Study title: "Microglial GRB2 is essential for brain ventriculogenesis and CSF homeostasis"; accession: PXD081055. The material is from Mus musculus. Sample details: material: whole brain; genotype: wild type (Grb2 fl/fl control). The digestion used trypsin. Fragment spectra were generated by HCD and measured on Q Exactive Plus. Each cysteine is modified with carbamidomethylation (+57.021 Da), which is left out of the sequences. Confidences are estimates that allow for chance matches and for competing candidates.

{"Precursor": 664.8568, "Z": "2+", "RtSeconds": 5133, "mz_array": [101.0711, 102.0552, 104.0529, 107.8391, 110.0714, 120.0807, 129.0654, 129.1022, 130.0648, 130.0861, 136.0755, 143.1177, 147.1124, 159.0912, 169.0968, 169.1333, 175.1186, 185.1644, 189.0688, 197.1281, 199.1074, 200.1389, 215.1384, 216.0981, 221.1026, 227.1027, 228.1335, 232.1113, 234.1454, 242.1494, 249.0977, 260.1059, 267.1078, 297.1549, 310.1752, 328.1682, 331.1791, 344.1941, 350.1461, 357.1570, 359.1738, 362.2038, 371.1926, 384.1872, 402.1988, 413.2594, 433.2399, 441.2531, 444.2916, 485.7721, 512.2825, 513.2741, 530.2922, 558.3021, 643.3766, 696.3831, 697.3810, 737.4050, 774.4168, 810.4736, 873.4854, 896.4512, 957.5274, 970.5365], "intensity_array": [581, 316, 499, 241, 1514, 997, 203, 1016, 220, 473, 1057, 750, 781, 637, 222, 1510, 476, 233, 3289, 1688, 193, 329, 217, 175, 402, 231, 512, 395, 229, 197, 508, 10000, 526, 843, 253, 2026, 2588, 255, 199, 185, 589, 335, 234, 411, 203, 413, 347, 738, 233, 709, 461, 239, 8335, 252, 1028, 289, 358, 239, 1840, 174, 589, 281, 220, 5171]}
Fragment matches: 147.1124 y(1); 234.1454 y(2); 362.2038 y(3); 433.2399 y(4); 530.2922 y(5); 643.3766 y(6); 774.4168 y(7); 873.4854 y(8); 970.5365 y(9); 485.7721 y(9) 2+; 189.0688 b(2); 260.1059 b(3); 359.1738 b(4); 129.1022 y(1)-H2O; 130.0861 y(1)-NH3; 344.1941 y(3)-H2O; 512.2825 y(5)-H2O; 232.1113 a(3); 331.1791 a(4); 129.0654 int GA; 169.0968 int PA; 169.1333 int VP-CO; 197.1281 int VP; 216.0981 int QS; 228.1335 int GAV; 297.1549 int PAQ; 328.1682 int PVM; 384.1872 int PAQS; 441.2531 int PVMI; 101.0711 imm(Q); 104.0529 imm(M)
Proposed peptides:
1. MGAVPVMIPAQSK (prob. 0.99)
PTMs: none
Formula: C58H101N15O16S2
Error: -0.1 ppm
Intensity explained: 79%
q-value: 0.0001
Source protein: Coxsackievirus and adenovirus receptor homolog (Cxadr, P97792)
Position in protein: 348-360